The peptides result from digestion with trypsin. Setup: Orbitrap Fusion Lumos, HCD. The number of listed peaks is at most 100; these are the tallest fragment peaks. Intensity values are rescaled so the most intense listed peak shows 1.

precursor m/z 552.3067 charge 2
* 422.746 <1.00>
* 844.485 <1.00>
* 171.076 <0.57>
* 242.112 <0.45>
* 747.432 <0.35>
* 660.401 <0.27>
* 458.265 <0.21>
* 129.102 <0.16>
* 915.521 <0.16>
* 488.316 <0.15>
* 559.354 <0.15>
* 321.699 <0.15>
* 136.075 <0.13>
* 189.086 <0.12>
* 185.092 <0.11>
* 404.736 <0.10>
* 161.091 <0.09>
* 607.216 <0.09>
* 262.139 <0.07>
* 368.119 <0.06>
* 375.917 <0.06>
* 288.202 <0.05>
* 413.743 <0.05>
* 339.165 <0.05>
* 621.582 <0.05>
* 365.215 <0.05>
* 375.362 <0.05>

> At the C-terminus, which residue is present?
Arginine (R)

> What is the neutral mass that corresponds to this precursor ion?
A neutral mass of 1102.599 Da follows from (m/z − 1.00728) × 2.

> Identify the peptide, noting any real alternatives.
TSAPSTATVLR (confidence 0.99)

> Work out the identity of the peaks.
- 161.091: a2
- 171.076: b2-H2O
- 185.092: int PS
- 189.086: b2
- 242.112: b3-H2O
- 288.202: y2
- 321.699: y6-H2O²⁺
- 339.165: b4-H2O
- 365.215: y7-H2O²⁺
- 413.743: y8-H2O²⁺
- 422.746: y8²⁺
- 458.265: y9²⁺
- 488.316: y4
- 559.354: y5
- 660.401: y6
- 747.432: y7
- 844.485: y8
- 915.521: y9

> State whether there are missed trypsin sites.
None present.

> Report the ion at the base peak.
The ion y8²⁺ accounts for m/z 422.746: the last 8 residues (PSTATVLR), charge 2+.

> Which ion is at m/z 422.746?
The ion y8²⁺ accounts for m/z 422.746: the last 8 residues (PSTATVLR), charge 2+.